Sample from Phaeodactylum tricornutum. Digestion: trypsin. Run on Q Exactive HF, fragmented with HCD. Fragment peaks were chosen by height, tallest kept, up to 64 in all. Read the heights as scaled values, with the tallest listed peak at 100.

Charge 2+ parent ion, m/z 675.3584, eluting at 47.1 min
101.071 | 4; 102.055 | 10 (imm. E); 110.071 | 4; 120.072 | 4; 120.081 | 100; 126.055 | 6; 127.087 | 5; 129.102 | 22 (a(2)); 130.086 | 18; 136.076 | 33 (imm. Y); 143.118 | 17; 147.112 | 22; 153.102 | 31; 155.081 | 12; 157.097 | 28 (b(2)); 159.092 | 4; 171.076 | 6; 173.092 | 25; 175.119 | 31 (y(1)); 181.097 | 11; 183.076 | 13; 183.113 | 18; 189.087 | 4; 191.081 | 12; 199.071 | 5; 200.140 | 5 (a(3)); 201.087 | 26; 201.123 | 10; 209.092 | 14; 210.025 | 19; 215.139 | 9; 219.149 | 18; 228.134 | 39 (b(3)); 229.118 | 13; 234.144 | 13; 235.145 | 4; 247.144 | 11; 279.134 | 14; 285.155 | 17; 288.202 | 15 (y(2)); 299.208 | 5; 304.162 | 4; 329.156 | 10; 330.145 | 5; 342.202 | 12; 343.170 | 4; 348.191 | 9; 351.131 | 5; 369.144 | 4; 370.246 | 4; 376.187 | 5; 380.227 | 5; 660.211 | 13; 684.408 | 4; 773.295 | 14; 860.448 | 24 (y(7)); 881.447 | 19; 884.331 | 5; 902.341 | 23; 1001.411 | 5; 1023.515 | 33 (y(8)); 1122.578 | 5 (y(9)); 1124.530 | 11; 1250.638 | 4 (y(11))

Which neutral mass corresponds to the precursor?
1348.702 Da, calculated as (m/z − 1.00728) × 2.

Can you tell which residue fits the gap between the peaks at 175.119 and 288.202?
Observed difference: 113.083. Matching residue: leucine or isoleucine (L/I). Residue mass: 113.084.

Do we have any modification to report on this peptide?
None.

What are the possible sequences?
VGAVYSENLEIR
Match probability: 99%